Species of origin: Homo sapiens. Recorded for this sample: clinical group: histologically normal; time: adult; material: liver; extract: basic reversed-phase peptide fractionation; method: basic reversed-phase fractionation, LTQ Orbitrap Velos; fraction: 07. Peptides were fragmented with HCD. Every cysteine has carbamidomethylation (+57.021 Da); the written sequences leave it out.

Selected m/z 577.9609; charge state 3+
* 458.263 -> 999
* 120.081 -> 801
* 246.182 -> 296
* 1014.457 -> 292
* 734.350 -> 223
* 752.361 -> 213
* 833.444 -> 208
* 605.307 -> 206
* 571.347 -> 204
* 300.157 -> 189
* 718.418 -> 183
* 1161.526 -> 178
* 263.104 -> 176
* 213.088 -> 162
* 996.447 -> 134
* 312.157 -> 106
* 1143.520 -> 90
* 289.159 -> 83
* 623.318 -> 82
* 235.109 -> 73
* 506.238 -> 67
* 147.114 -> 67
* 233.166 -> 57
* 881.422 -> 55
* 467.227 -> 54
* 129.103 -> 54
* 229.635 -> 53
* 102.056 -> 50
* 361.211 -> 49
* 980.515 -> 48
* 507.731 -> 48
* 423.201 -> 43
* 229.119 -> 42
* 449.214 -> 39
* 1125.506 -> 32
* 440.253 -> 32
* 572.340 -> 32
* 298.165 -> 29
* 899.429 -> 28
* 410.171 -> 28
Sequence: ETVHGVEFDFIPDVK
Match confidence: 99%
Mods: none
Chemical formula: C80H118N18O25
From protein: Phosphoserine aminotransferase (PSAT1, Q9Y617)
Protein positions: 155-169
Precursor neutral mass: 1730.861 Da
Annotated peaks: a(1) 102.056, imm. F 120.081, y(1)-H2O 129.103, y(1) 147.114, b(2)-H2O 213.088, internal VE 229.119, y(4)++ 229.635, internal FD-CO 235.109, y(2) 246.182, internal FD 263.104, internal PDV 312.157, y(3) 361.211, internal FDF 410.171, internal HGVE 423.201, y(4)-H2O 440.253, b(4)-H2O 449.214, y(4) 458.263, b(4) 467.227, b(5)-H2O 506.238, b(9)++ 507.731, y(5) 571.347, b(6)-H2O 605.307, b(6) 623.318, y(6) 718.418, b(7)-H2O 734.350, b(7) 752.361, y(7) 833.444, b(8)-H2O 881.422, b(8) 899.429, y(8) 980.515, b(9)-H2O 996.447, b(9) 1014.457, b(10)-H2O 1143.520, b(10) 1161.526